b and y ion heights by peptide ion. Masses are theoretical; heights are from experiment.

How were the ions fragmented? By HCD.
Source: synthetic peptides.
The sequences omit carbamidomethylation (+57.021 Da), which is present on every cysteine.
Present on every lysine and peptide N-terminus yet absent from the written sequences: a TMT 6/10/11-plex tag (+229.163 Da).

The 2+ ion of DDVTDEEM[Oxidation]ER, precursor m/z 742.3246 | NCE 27
775.367 -- 100.0 <b5>
709.282 -- 83.0 <y5>
460.224 -- 82.0 <b2>
175.119 -- 49.0 <y1>
345.197 -- 37.0 <b1>
451.197 -- 21.0 <y3>
580.240 -- 20.0 <y4>
1024.425 -- 19.0 <y8>
904.410 -- 17.0 <b6>
1033.452 -- 14.0 <b7>
559.292 -- 13.0 <b3>
660.340 -- 9.0 <b4>
1139.452 -- 7.0 <y9>
1309.530 -- 7.0 <b9>
304.162 -- 6.0 <y2>
925.357 -- 5.0 <y7>
824.309 -- 4.0 <y6>
1180.488 -- 4.0 <b8>

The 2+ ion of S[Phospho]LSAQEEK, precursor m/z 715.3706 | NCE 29
397.169 -- 100.0 <b1>
376.276 -- 97.0 <y1>
505.318 -- 69.0 <y2>
920.489 -- 66.0 <y6>
762.419 -- 53.0 <y4>
1033.573 -- 53.0 <y7>
634.361 -- 52.0 <y3>
833.457 -- 49.0 <y5>
668.322 -- 19.0 <b4>
925.423 -- 19.0 <b6>
796.380 -- 15.0 <b5>
510.253 -- 12.0 <b2>
597.285 -- 12.0 <b3>
1054.466 -- 12.0 <b7>

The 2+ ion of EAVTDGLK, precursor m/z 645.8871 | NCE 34
546.381 -- 100.0 <y3>
745.393 -- 81.0 <b5>
762.456 -- 54.0 <y5>
359.213 -- 49.0 <b1>
529.318 -- 48.0 <b3>
430.250 -- 47.0 <b2>
376.276 -- 45.0 <y1>
932.561 -- 33.0 <y7>
661.408 -- 28.0 <y4>
802.414 -- 19.0 <b6>
915.498 -- 11.0 <b7>
861.524 -- 10.0 <y6>
489.360 -- 6.0 <y2>
630.366 -- 6.0 <b4>

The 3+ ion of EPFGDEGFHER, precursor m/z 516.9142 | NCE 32
775.382 -- 100.0 <b5>
645.310 -- 78.0 <y5>
359.213 -- 75.0 <b1>
456.266 -- 57.0 <b2>
441.220 -- 46.0 <y3>
774.353 -- 35.0 <y6>
660.355 -- 34.0 <b4>
946.401 -- 34.0 <y8>
603.334 -- 28.0 <b3>
961.446 -- 26.0 <b7>
588.289 -- 24.0 <y4>
221.114 -- 23.0 <y3^2>
175.119 -- 21.0 <y1>
323.159 -- 21.0 <y5^2>
304.162 -- 20.0 <y2>
889.380 -- 19.0 <y7>
904.425 -- 14.0 <b6>
294.648 -- 10.0 <y4^2>
387.680 -- 9.0 <y6^2>
1108.515 -- 9.0 <b8>
445.194 -- 7.0 <y7^2>
473.704 -- 7.0 <y8^2>
595.765 -- 7.0 <y10^2>
1093.470 -- 5.0 <y9>
1190.522 -- 2.0 <y10>
687.812 -- 1.0 <b10^2>

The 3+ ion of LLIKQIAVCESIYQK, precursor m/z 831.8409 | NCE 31
584.415 -- 100.0 <b6^2>
619.934 -- 100.0 <b7^2>
376.276 -- 85.7 <y1>
667.398 -- 85.7 <y3>
669.468 -- 85.7 <b8^2>
814.005 -- 71.4 <b10^2>
857.521 -- 71.4 <b11^2>
1156.587 -- 57.1 <y7>
343.254 -- 42.8 <b1>
504.334 -- 42.8 <y2>
527.873 -- 42.8 <b5^2>
749.483 -- 42.8 <b9^2>
867.514 -- 42.8 <y5>
914.063 -- 42.8 <b12^2>
995.594 -- 42.8 <b13^2>
1326.693 -- 42.8 <y9>
780.482 -- 28.6 <y4>
963.050 -- 28.6 <y12^2>
996.556 -- 28.6 <y6>
1076.134 -- 28.6 <y14^2>
1255.655 -- 28.6 <y8>
456.338 -- 14.3 <b2>
463.844 -- 14.3 <b4^2>
569.422 -- 14.3 <b3>
1019.592 -- 14.3 <y13^2>
1059.624 -- 14.3 <b14^2>

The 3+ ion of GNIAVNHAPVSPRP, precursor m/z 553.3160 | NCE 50
585.356 -- 100.0 <b4>
514.319 -- 80.0 <b3>
401.235 -- 72.0 <b2>
652.378 -- 46.0 <y6>
684.424 -- 31.0 <b5>
798.467 -- 29.0 <b6>
555.325 -- 19.0 <y5>
369.224 -- 12.0 <y3>
723.415 -- 10.0 <y7>
116.071 -- 8.0 <y1>
287.192 -- 8.0 <b1>
456.257 -- 8.0 <y4>
272.172 -- 7.0 <y2>
860.474 -- 2.0 <y8>

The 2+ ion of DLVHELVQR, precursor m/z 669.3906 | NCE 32
175.119 -- 100.0 <y1>
412.229 -- 64.0 <b5^2>
345.197 -- 57.0 <b1>
468.771 -- 47.0 <b6^2>
557.350 -- 47.0 <b3>
993.584 -- 47.0 <y8>
781.432 -- 43.0 <y6>
515.330 -- 42.0 <y4>
823.451 -- 40.0 <b5>
458.281 -- 36.0 <b2>
880.500 -- 26.0 <y7>
936.535 -- 26.0 <b6>
518.305 -- 21.0 <b7^2>
1035.604 -- 20.0 <b7>
644.373 -- 18.0 <y5>
694.409 -- 18.0 <b4>
582.335 -- 16.0 <b8^2>
347.708 -- 11.0 <b4^2>
303.178 -- 10.0 <y2>
402.246 -- 5.0 <y3>

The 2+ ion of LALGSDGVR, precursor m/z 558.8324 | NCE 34
331.209 -- 100.0 <y3>
786.456 -- 41.0 <b6>
175.119 -- 27.0 <y1>
343.254 -- 21.0 <b1>
414.291 -- 15.0 <b2>
774.410 -- 15.0 <y8>
843.477 -- 13.0 <b7>
527.375 -- 12.0 <b3>
590.289 -- 7.0 <y6>
584.397 -- 6.0 <b4>
703.373 -- 6.0 <y7>
942.546 -- 6.0 <b8>
671.429 -- 4.0 <b5>
446.236 -- 1.0 <y4>

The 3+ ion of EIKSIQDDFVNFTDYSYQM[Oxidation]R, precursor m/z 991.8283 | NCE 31
694.395 -- 100.0 <b8^2>
767.930 -- 57.1 <b9^2>
817.464 -- 54.8 <b10^2>
636.882 -- 52.4 <b7^2>
874.485 -- 47.6 <b11^2>
1056.057 -- 35.7 <b14^2>
948.019 -- 19.0 <b12^2>
863.372 -- 16.7 <y6>
515.339 -- 14.3 <b5^2>
579.368 -- 14.3 <b6^2>
1340.558 -- 14.3 <y10>
1079.446 -- 11.9 <y8>
1226.515 -- 9.5 <y9>
458.797 -- 7.1 <b4^2>
978.399 -- 7.1 <y7>
998.543 -- 7.1 <b13^2>
175.119 -- 4.8 <y1>
359.213 -- 4.8 <b1>
700.308 -- 4.8 <y5>
1137.588 -- 4.8 <b15^2>
1181.104 -- 4.8 <b16^2>
1387.783 -- 4.8 <b8>
1534.852 -- 4.8 <b9>
1586.694 -- 4.8 <y12>
415.281 -- 2.4 <b3^2>
472.297 -- 2.4 <b2>
1262.636 -- 2.4 <b17^2>
1400.183 -- 2.4 <b19^2>
1439.626 -- 2.4 <y11>
1633.920 -- 2.4 <b10>
1701.721 -- 2.4 <y13>

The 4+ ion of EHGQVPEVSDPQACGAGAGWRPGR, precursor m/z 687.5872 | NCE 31
720.849 -- 100.0 <y14^2>
984.461 -- 75.0 <y19^2>
341.180 -- 63.0 <b4^2>
780.420 -- 37.0 <b5>
656.643 -- 27.0 <y19^3>
681.352 -- 26.0 <b4>
390.714 -- 23.0 <b5^2>
821.879 -- 23.0 <y16^2>
871.413 -- 22.0 <y17^2>
935.934 -- 11.0 <y18^2>
553.293 -- 10.0 <b3>
480.902 -- 8.0 <y14^3>
503.761 -- 8.0 <b7^2>
778.363 -- 8.0 <y15^2>
608.294 -- 7.0 <y12^2>
496.272 -- 5.0 <b2>
654.325 -- 5.0 <b10^2>
329.193 -- 3.0 <y3>
572.775 -- 3.0 <y11^2>
672.323 -- 3.0 <y13^2>
1307.643 -- 3.0 <b10>
1006.516 -- 2.0 <b7>
1033.995 -- 2.0 <y20^2>
248.639 -- 1.0 <b2^2>
277.150 -- 1.0 <b3^2>
359.213 -- 1.0 <b1>
439.240 -- 1.0 <b6^2>
492.760 -- 1.0 <y10^2>
689.666 -- 1.0 <y20^3>

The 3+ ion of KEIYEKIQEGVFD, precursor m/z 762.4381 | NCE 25
281.113 -- 100.0 <y2>
1003.100 -- 77.8 <b11^2>
796.505 -- 38.9 <b7^2>
860.534 -- 38.9 <b8^2>
415.281 -- 33.3 <b3^2>
739.963 -- 27.8 <b6^2>
358.739 -- 22.2 <b2^2>
561.334 -- 22.2 <b5^2>
925.056 -- 22.2 <b9^2>
953.566 -- 22.2 <b10^2>
496.813 -- 16.7 <b4^2>
566.246 -- 11.1 <y5>
694.304 -- 11.1 <y6>

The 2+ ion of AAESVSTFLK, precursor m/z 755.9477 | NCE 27
376.276 -- 100.0 <y1>
824.508 -- 86.0 <y5>
501.287 -- 84.0 <b3>
301.207 -- 72.0 <b1>
687.387 -- 58.0 <b5>
1010.608 -- 50.0 <y7>
372.244 -- 46.0 <b2>
588.319 -- 43.0 <b4>
489.360 -- 41.0 <y2>
1135.620 -- 36.0 <b9>
636.428 -- 35.0 <y3>
774.419 -- 32.0 <b6>
737.476 -- 28.0 <y4>
1210.688 -- 28.0 <y9>
875.467 -- 26.0 <b7>
1022.536 -- 24.0 <b8>
1139.651 -- 24.0 <y8>
923.576 -- 20.0 <y6>